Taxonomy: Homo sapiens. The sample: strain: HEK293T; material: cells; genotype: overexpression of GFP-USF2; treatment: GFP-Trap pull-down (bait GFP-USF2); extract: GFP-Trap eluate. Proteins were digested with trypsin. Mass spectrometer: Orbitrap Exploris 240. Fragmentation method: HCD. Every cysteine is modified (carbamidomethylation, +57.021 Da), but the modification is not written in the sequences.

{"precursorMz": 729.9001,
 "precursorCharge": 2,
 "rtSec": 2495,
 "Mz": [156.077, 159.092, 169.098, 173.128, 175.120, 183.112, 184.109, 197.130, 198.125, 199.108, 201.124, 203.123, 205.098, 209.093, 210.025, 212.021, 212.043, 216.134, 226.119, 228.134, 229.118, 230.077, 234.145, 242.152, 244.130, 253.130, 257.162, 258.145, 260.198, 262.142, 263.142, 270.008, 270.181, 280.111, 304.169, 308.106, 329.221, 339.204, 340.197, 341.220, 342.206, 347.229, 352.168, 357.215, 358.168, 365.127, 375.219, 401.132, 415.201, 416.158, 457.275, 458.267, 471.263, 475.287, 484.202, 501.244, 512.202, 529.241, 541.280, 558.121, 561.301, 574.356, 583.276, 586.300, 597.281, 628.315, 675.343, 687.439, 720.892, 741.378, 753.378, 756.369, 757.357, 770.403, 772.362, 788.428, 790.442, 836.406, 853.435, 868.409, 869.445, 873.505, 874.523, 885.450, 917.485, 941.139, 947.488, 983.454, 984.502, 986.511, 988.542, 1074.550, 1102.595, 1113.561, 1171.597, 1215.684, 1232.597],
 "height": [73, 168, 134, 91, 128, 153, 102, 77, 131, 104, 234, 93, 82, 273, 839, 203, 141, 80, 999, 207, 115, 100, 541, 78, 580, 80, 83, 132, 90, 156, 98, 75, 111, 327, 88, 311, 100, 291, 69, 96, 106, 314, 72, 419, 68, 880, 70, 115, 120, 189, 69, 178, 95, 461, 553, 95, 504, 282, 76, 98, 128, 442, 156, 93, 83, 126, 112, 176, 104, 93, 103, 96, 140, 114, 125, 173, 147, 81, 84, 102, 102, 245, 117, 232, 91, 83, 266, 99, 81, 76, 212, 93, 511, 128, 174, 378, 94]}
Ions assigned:
y2+ +DK: 262.14
y5+ +IAK: 574.36
y6+ +L: 687.44
b2+ +LN: 228.13
b4+ +CL: 501.24
b7+ +SPS: 772.36
b8+ +L: 885.45
y2-H2O+: 244.13
p-H2O++: 720.89
Call: LNCLSPSLIAKDK
Conf.: fair
Observed mass: 1457.786 Da